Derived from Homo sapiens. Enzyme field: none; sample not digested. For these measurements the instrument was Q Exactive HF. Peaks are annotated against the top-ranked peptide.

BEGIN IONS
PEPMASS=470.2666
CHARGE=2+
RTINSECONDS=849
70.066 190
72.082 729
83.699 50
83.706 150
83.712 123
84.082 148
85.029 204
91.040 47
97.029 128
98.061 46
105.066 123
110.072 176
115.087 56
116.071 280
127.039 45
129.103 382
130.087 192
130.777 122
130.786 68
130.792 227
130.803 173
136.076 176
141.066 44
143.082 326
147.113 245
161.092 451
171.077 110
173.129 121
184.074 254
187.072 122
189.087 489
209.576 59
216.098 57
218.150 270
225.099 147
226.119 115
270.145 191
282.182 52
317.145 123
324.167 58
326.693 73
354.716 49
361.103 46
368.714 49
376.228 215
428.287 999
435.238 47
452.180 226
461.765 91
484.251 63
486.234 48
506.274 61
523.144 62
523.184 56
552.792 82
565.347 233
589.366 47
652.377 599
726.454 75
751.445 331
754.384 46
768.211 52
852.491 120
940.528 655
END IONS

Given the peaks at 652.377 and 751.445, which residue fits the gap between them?
Observed 99.068, residue mass 99.068, matched to valine (V).

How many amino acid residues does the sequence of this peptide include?
9 residues long.

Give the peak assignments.
147.113,y1
218.150,y2
428.287,y4
565.347,y5
652.377,y6
326.693,y6 2+
751.445,y7
376.228,y7 2+
852.491,y8
189.087,b2
129.103,y1-H2O
130.087,y1-NH3
171.077,b2-H2O
270.145,b3-H2O
161.092,a2
225.099,int. SH
282.182,int. PIA
324.167,int. VSH
435.238,int. SHPI
70.066,P immonium
72.082,V immonium
84.082,K-NH3 immonium
110.072,H immonium

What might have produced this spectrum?
STVSHPIAK
Estimated confidence: almost certain
Could also be: none in contention